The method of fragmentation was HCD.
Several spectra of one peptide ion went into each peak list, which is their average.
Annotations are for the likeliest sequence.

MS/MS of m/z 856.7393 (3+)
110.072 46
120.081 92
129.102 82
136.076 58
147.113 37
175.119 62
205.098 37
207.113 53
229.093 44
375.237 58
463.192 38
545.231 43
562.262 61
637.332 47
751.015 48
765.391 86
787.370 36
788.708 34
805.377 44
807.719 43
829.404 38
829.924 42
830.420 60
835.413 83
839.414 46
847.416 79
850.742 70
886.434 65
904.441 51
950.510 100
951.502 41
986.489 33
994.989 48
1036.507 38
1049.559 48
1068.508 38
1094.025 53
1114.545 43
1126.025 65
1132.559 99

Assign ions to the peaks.
- y1, 175.12
- y3, 375.24
- y5, 637.33
- y6, 765.39
- y8, 950.51
- y14++, 829.92
- y17++, 994.99
- y18++, 1068.51
- y19++, 1126.03
- y19+++, 751.02
- y20+++, 788.71
- y21+++, 807.72
- b2, 205.10
- y18-CH4SO++, 1036.51
- y19-CH4SO++, 1094.03
- precursor-CH4SO+++, 835.41
- precursor-H2O+++, 850.74
- immonium H, 110.07
- immonium F, 120.08
- y14++ iso1, 830.42
- y8 iso1, 951.50

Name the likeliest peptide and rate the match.
FGIDM(+15.99)NTDHTLEEVGKQFDVTR
Reliability: 99%